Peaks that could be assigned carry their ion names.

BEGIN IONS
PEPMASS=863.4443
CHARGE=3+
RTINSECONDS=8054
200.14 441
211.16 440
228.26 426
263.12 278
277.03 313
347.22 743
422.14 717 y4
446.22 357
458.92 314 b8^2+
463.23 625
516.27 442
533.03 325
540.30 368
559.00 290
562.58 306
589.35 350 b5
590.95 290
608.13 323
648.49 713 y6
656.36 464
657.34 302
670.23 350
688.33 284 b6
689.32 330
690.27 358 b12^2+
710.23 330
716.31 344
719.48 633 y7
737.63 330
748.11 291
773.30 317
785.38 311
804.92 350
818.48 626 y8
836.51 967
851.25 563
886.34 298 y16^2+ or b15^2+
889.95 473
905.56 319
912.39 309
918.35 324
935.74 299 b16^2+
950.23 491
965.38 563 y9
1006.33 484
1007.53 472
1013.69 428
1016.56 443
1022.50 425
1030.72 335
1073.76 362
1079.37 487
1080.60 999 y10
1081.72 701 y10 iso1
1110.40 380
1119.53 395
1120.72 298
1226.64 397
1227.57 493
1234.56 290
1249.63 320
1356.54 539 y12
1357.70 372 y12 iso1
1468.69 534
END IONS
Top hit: [Acetyl]-DKGFVVEVNTTFEDFVAIISSTK
Estimated confidence: 0.20
Could also be: DK[Acetyl]GFVVEVNTTFEDFVAIISSTK [0.10]
Observed mass: 2587.311 Da

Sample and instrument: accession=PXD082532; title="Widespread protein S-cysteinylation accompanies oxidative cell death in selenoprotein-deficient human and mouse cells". Species listed for the study: Homo sapiens and Mus musculus. Sample details: extract: in-gel tryptic digest. The sample was digested using trypsin. Run on Orbitrap Fusion Lumos, fragmented with HCD. The fragment scans are low resolution (about ±0.5 m/z).